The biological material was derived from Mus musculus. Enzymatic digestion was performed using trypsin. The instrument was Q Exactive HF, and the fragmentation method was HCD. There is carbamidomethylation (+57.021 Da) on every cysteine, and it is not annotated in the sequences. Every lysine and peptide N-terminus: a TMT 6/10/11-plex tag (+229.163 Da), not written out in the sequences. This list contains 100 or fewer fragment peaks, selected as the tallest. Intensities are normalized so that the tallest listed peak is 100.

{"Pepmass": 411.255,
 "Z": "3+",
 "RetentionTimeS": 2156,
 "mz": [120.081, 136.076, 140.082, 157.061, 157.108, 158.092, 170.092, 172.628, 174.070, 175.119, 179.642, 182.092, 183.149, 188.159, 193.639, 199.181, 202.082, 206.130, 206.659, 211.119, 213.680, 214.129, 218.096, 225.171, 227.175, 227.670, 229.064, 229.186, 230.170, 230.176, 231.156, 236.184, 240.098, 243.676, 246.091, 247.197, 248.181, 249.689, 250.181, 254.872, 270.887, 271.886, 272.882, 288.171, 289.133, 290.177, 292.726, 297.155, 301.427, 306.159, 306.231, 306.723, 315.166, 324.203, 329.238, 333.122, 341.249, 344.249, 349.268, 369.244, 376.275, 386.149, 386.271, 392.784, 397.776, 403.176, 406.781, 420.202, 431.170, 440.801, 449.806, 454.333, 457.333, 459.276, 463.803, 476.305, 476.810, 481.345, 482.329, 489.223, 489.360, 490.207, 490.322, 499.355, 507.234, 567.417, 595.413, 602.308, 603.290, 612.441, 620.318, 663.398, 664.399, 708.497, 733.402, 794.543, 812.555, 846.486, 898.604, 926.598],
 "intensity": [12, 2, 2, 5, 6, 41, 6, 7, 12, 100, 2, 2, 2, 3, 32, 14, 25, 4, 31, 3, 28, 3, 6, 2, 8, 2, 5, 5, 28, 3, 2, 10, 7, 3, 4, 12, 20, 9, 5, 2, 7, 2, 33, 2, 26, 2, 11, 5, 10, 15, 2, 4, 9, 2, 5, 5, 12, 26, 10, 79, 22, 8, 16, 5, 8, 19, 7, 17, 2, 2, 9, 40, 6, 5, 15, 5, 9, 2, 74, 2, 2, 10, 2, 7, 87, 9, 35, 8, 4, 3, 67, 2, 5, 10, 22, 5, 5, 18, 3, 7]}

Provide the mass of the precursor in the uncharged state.
M = (m/z − 1.00728) × 3 = 1230.743 Da.

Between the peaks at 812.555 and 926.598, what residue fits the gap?
Observed 114.043, residue mass 114.043, matched to asparagine (N).

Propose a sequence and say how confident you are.
RIILSNMR
P(correct): 99%

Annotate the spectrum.
157.108 is y1-H2O, 158.092 is y1-NH3, 175.119 is y1, 193.639 is b1 2+, 199.181 is int(II-CO), 202.082 is int(SN), 218.096 is int(NM-CO), 227.175 is int(II), 230.170 is cleaved tag, 246.091 is int(NM), 250.181 is b2 2+, 289.133 is y2-NH3, 297.155 is int(LSN-H2O), 306.159 is y2, 306.723 is b3 2+, 315.166 is int(LSN), 333.122 is int(SNM), 386.271 is b1, 397.776 is b5-H2O 2+, 403.176 is y3-NH3, 406.781 is b5 2+, 420.202 is y3, 463.803 is b6 2+, 481.345 is b2-H2O, 482.329 is b2-NH3, 489.223 is y4-H2O, 490.207 is y4-NH3, 499.355 is b2, 507.234 is y4, 595.413 is b3-NH3, 602.308 is y5-H2O, 603.290 is y5-NH3, 612.441 is b3, 620.318 is y5, 708.497 is b4-NH3, 733.402 is y6, 794.543 is b5-H2O, 812.555 is b5, 846.486 is y7, 898.604 is a6, 926.598 is b6

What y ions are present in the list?
y1, y2, y3, y4, y5, y6 and y7.

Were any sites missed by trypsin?
1 left uncut: after R1.